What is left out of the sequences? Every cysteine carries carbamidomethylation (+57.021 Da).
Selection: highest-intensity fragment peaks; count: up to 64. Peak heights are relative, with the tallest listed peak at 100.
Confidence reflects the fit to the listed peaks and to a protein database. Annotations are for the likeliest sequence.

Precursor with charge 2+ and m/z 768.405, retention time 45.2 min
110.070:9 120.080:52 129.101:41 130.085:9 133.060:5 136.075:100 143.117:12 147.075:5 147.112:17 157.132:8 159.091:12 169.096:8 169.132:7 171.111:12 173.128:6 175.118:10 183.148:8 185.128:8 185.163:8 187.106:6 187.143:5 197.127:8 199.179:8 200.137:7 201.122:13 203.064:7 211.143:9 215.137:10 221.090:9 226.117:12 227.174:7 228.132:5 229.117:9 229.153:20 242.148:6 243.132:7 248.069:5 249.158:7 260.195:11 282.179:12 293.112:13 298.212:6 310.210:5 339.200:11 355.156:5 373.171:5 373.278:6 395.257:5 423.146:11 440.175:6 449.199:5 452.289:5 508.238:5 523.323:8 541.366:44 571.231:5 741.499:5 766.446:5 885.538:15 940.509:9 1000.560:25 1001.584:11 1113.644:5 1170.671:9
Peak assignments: 147.112 y1, 260.195 y2, 373.278 y3, 541.366 y5, 885.538 y9, 1000.560 y10, 1113.644 y11, 1170.671 y12, 203.064 b2, 423.146 b4, 129.101 y1-18, 130.085 y1-17, 282.179 IPA internal, 298.212 ALL internal, 373.171 LDGS internal, 449.199 DYGL internal, 136.075 Y immonium
Potential peptides:
1. SDYGLDGSSIPALLK - 99%
Mods: none; Formula: C68H110N16O24; Calculated monoisotopic mass: 1534.7879 Da; Backbone bonds with an ion: 9 of 14; Termini: one end was not made by the enzyme; Residues whose order the peaks leave open: S1-D2, G7-I10, P11-A12

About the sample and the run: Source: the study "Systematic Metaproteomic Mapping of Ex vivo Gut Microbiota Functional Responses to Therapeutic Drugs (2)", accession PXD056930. Conditions of this sample: organism: human gut metagenome; material: feces (ex vivo cultured gut microbiota). The protein sample was treated with trypsin for digestion. Mass spectrometer: Orbitrap Exploris 480. Fragmentation method: HCD.